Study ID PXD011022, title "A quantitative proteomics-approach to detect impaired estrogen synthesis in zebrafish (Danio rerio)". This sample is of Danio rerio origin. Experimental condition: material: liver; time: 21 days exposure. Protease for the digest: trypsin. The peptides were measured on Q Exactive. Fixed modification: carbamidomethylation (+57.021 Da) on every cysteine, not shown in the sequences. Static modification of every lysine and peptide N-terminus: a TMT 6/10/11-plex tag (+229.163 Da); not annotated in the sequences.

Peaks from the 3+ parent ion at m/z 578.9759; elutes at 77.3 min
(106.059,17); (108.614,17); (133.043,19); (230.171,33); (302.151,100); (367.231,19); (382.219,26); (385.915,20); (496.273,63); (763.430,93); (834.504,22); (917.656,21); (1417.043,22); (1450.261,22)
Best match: HEPIGVCGQIIPW - fairly high, 85%
Mass error: -3.9 ppm
Explained intensity: 72%
Measured neutral mass: 1733.906 Da
Residues whose order the peaks leave open: P3-G5, V6-I11, P12-W13
Peaks accounted for:
133.043	immonium C(cam)
230.171	tag ion
302.151	y2
367.231	b1
382.219	b5^2
496.273	b2
763.430	b5